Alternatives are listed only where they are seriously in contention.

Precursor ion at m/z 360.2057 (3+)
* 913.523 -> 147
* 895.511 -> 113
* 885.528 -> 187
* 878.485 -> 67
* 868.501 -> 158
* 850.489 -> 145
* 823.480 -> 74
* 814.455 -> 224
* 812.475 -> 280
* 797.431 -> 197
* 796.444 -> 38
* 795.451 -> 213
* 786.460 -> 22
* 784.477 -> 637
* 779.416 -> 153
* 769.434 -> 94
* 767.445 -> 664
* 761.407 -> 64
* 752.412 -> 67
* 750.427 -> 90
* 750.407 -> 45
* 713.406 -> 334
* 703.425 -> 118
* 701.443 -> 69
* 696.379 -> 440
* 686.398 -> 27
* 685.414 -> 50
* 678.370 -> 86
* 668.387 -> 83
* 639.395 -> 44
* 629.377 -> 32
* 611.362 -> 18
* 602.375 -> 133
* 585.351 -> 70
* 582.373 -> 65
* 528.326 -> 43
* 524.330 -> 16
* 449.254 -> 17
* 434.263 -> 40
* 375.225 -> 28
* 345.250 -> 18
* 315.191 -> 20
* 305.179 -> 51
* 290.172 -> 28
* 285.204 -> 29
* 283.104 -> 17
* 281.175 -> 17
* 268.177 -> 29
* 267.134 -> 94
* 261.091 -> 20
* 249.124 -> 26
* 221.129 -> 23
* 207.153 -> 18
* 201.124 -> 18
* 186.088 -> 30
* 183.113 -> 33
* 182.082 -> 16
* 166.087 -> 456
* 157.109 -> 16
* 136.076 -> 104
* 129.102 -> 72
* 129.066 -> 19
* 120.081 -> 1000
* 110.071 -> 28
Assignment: RKKDGQVTF (0.99)
Error: +2.0 ppm
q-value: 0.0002
Source protein: Very long chain fatty acid elongase 1 (ELOVL1, Q9BW60)
Taxon: Homo sapiens
Peak annotations:
* 166.087 = y1
* 267.134 = y2
* 285.204 = b2
* 207.153 = b3^2+
* 528.326 = b4
* 585.351 = b5
* 713.406 = b6
* 812.475 = b7
* 913.523 = b8
* 249.124 = y2-H2O
* 268.177 = b2-NH3
* 696.379 = b6-NH3
* 795.451 = b7-NH3
* 895.511 = b8-H2O
* 685.414 = a6
* 784.477 = a7
* 885.528 = a8
* 183.113 = internal VT-H2O
* 186.088 = internal GQ
* 201.124 = internal VT
* 120.081 = F immonium

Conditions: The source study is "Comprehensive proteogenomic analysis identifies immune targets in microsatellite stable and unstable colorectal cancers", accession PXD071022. The origin of the sample is Homo sapiens. The sample: material: primary tumor tissue (colon); clinical group: colorectal adenocarcinoma; extract: HLA class I peptides (W6/32 immunoprecipitation). The spectra come from peptides that were not subjected to protease digestion. The experiment used Orbitrap Ascend as its mass spectrometer.